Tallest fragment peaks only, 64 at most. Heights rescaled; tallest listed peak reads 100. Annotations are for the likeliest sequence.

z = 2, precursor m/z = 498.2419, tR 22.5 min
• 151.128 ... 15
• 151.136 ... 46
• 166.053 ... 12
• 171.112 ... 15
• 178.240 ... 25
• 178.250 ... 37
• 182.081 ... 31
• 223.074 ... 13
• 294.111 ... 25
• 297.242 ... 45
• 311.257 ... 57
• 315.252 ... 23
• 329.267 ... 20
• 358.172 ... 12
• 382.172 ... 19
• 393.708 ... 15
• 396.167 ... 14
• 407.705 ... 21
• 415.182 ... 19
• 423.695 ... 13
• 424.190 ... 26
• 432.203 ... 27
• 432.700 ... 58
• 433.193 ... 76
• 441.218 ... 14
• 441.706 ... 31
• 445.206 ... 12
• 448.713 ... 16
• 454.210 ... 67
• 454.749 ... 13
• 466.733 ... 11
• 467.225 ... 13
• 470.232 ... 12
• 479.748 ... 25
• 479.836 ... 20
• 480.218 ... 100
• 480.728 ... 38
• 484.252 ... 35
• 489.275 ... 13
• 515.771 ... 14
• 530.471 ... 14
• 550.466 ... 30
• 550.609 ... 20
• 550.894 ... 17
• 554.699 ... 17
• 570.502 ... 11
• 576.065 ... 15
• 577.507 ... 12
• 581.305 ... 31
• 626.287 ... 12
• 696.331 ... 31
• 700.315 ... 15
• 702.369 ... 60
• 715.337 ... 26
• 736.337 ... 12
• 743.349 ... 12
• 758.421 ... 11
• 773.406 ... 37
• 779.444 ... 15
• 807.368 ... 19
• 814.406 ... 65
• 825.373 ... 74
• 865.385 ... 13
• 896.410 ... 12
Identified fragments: 171.112 [b2], 182.081 [y1], 358.172 [b7^2+], 407.705 [b8^2+], 415.182 [b4], 448.713 [y8^2+], 581.305 [y5], 696.331 [y6], 715.337 [b7], 807.368 [y7-H2O], 814.406 [b8], 825.373 [y7], 896.410 [y8]
Peptide matches:
1. VAEDGSRVY, probability 0.99
Molecular formula: C42H66N12O16
Error: -2.7 ppm
Explained intensity: 22%
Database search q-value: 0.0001
Protein match: TraB domain-containing protein (TRABD, Q9H4I3)
Location: 68-76
Measured neutral mass: 994.469 Da
Stretches of unproven order: G5-R7

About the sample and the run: The specimen is from Homo sapiens. The sample: material: CD34-enriched hematopoietic progenitor cells from mobilized blood; clinical group: benign (no hematological malignancy); extract: HLA class I peptides (W6/32 immunoaffinity); method: nano-LC-MS/MS, Orbitrap Fusion Lumos, CID, positive. Note that the peptides were measured with no protease digestion. Fragmentation was carried out by CID.